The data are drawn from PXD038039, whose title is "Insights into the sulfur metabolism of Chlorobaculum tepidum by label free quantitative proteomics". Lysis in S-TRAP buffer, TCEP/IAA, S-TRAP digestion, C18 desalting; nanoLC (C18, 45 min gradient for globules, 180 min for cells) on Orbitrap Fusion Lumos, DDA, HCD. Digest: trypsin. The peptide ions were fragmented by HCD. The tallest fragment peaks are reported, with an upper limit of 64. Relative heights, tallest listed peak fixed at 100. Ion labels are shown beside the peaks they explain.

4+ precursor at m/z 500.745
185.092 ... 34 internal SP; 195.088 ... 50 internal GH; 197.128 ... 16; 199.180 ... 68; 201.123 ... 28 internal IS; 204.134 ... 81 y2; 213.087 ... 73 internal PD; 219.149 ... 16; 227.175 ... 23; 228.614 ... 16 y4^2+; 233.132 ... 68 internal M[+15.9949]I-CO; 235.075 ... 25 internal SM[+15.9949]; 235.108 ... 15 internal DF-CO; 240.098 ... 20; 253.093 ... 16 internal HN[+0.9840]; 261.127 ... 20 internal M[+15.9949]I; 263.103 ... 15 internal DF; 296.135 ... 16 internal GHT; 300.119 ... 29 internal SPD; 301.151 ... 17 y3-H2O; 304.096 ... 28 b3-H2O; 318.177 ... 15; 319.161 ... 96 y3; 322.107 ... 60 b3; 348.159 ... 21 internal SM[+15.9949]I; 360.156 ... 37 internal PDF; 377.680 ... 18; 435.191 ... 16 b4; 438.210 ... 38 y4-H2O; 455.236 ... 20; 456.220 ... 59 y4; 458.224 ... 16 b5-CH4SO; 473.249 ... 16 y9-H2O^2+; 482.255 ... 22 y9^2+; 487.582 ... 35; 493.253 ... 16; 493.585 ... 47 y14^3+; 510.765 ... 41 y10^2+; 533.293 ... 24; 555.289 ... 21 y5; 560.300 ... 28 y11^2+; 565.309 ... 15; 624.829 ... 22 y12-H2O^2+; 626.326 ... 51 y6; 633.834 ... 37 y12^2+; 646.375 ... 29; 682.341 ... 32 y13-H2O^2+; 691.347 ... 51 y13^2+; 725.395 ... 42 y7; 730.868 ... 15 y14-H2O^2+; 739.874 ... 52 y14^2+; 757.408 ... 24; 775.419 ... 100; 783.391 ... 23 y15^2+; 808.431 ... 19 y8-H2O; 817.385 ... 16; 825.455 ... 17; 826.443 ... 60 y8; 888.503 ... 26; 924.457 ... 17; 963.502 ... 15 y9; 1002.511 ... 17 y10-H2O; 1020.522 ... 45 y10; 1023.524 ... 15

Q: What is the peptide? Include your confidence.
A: SSM[+15.9949]ISPDFVGHTVAVHN[+0.9840]GK (0.98)

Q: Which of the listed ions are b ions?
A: b3 and b4.

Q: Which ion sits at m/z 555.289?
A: The peak at m/z 555.289 comes from y5, that is, the last 5 residues (VHNGK), charge 1+.